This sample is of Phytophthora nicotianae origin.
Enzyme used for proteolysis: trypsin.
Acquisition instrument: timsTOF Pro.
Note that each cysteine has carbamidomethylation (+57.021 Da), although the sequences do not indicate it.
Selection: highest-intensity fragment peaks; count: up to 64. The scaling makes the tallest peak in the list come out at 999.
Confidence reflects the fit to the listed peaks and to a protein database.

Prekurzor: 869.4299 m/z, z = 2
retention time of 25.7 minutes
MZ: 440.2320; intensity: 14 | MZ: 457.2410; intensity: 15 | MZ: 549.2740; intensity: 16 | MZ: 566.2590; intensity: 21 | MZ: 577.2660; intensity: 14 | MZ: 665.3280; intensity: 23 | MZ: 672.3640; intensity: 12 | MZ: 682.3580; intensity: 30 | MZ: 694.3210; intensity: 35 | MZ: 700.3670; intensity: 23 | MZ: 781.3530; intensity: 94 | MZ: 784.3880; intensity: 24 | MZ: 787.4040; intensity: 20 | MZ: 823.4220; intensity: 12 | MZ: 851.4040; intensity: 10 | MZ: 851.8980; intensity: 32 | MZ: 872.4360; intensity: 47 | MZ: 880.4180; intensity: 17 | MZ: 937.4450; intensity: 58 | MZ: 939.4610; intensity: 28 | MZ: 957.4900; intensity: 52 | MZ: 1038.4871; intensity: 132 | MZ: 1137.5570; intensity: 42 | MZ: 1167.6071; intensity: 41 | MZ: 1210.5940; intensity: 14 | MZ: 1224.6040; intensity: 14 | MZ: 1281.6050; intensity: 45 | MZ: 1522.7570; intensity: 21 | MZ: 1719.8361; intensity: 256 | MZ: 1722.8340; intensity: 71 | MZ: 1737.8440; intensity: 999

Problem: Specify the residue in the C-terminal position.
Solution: Arginine, written R.

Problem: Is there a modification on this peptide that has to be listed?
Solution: The answer is no.

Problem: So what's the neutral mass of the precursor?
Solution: Taking the proton mass 1.00728 off the m/z and then multiplying by 2 gives 1736.845 Da.

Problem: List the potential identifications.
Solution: QSQLGSVTGVSGADFER
Chance of being right: 99%

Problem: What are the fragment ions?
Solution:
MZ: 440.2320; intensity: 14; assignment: unknown | MZ: 457.2410; intensity: 15; assignment: b4 | MZ: 549.2740; intensity: 16; assignment: unknown | MZ: 566.2590; intensity: 21; assignment: y4 | MZ: 577.2660; intensity: 14; assignment: unknown | MZ: 665.3280; intensity: 23; assignment: unknown | MZ: 672.3640; intensity: 12; assignment: unknown | MZ: 682.3580; intensity: 30; assignment: b7-H2O | MZ: 694.3210; intensity: 35; assignment: y6 | MZ: 700.3670; intensity: 23; assignment: b7 | MZ: 781.3530; intensity: 94; assignment: y7 | MZ: 784.3880; intensity: 24; assignment: b8-NH3 | MZ: 787.4040; intensity: 20; assignment: unknown | MZ: 823.4220; intensity: 12; assignment: unknown | MZ: 851.4040; intensity: 10; assignment: unknown | MZ: 851.8980; intensity: 32; assignment: unknown | MZ: 872.4360; intensity: 47; assignment: unknown | MZ: 880.4180; intensity: 17; assignment: y8 | MZ: 937.4450; intensity: 58; assignment: y9 | MZ: 939.4610; intensity: 28; assignment: unknown | MZ: 957.4900; intensity: 52; assignment: b10 | MZ: 1038.4871; intensity: 132; assignment: y10 | MZ: 1137.5570; intensity: 42; assignment: y11 | MZ: 1167.6071; intensity: 41; assignment: unknown | MZ: 1210.5940; intensity: 14; assignment: unknown | MZ: 1224.6040; intensity: 14; assignment: y12 | MZ: 1281.6050; intensity: 45; assignment: y13 | MZ: 1522.7570; intensity: 21; assignment: y15 | MZ: 1719.8361; intensity: 256; assignment: unknown | MZ: 1722.8340; intensity: 71; assignment: unknown | MZ: 1737.8440; intensity: 999; assignment: p

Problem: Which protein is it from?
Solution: 1,3-beta-glucan synthase (L915_13679, W2GER1), residues 835 to 851; the same sequence is also encoded elsewhere (other genes: 4).

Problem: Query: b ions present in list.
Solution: b4, b7 and b10.

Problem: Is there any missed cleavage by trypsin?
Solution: No missed cleavages.